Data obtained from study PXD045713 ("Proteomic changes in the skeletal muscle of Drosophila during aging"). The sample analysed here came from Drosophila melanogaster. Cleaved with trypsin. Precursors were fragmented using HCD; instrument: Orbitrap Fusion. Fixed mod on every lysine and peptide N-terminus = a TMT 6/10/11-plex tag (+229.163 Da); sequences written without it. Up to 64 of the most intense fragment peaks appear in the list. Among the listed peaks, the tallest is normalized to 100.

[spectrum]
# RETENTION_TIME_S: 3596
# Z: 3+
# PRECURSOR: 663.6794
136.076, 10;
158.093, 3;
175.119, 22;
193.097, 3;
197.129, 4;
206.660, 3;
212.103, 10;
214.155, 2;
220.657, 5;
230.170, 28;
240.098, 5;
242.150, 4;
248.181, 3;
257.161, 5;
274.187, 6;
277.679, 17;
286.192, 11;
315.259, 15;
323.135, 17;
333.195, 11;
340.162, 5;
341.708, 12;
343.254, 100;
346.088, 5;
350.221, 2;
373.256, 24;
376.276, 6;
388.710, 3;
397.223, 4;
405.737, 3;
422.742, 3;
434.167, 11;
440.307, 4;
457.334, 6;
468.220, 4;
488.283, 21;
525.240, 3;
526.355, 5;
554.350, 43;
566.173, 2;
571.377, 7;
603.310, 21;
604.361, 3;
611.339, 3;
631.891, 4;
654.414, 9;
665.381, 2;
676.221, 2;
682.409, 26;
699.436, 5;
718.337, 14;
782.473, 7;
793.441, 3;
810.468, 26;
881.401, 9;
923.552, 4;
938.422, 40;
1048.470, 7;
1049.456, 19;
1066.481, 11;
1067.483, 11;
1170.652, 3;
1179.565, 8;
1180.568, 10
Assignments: immonium Y 136.076; y1-NH3 158.093; y1 175.119; internal PN 212.103; internal QL-CO 214.155; intact tag 230.170; internal QL 242.150; y2-NH3 257.161; y2 274.187; a1 315.259; internal PNQ 340.162; b1 343.254; internal DDD 346.088; y3 373.256; b2 440.307; internal PNQQ 468.220; y4 488.283; a3 526.355; b3 554.350; y5 603.310; a4 654.414; b4-NH3 665.381; b4 682.409; y6 718.337; a5 782.473; b5-NH3 793.441; b5 810.468; y7 881.401; b6 923.552; y8 938.422; y9-H2O 1048.470; y9-NH3 1049.456; y9 1066.481; y9 13C 1067.483; y10 1179.565; y10 13C 1180.568
Leading candidate: LPNQQLQGYDDDVVR
Probability: 0.99
Mods: only the fixed ones
Calculated mass: 1988.0166 Da
Matched intensity: 77%
Source protein: No-mechanoreceptor potential A long isoform (nompA, Q9BMD5)
Position in protein: 41-55
Measured neutral mass: 1988.016 Da